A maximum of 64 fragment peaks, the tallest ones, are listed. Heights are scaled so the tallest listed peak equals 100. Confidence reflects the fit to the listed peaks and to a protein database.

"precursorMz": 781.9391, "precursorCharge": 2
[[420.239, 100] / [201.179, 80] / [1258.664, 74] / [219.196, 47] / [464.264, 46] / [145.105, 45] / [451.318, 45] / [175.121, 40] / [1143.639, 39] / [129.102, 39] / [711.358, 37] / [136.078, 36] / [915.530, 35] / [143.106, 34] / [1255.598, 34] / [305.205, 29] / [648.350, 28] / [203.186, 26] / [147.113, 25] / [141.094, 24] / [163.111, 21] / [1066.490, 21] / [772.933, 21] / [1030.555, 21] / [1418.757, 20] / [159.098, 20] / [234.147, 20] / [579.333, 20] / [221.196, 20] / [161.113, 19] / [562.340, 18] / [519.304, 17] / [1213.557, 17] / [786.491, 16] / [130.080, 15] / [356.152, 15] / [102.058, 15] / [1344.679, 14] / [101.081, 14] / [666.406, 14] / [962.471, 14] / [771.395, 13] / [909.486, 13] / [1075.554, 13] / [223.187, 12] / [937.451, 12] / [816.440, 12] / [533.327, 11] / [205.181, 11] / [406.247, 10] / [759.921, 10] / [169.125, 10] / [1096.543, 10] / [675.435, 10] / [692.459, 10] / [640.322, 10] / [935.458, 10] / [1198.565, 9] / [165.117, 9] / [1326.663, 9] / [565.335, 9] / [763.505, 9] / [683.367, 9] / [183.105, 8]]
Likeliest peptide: (itraq8)-DIDEGQLVTLR
Estimated confidence: 99%
Modified residues: an iTRAQ 8-plex tag on the N-terminus
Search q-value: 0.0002
Neutral mass: 1561.864 Da
Order not fixed by the main ion series: G5-Q6, V8-L10
Ions assigned: b1 at 420.24; b9-NH3 at 1258.66; y1 at 175.12; y10 at 1143.64; y8 at 915.53; b3 at 648.35; p-H2O^2 at 772.93; y9 at 1030.56; y7 at 786.49; b6 at 962.47; b7 at 1075.55; b2 at 533.33

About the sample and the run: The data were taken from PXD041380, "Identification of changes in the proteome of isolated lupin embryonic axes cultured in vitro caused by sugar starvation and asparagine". Species in the dataset: Lupinus albus and Lupinus mutabilis. The sample: material: embryonic axes; time: 96 h in vitro culture; medium: Heller medium. Digestion: trypsin. The instrument used was Q Exactive.